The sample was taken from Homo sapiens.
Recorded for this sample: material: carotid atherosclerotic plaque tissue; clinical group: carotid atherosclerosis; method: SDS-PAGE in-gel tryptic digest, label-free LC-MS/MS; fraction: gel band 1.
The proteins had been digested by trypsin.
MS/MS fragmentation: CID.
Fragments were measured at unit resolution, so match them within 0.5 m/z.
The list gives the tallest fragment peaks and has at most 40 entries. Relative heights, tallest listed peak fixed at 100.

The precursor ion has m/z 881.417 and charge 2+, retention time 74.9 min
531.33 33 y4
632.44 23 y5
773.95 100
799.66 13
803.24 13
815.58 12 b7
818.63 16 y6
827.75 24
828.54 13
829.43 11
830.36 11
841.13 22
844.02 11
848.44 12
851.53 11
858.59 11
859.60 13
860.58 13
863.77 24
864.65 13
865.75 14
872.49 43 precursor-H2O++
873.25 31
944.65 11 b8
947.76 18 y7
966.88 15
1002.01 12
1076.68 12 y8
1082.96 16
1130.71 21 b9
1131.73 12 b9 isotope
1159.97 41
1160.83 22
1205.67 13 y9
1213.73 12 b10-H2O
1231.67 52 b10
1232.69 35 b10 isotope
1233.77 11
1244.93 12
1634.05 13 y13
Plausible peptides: {"KGEELEEEWTPTE(cam)K": 0.70}
Observed mass: 1760.819 Da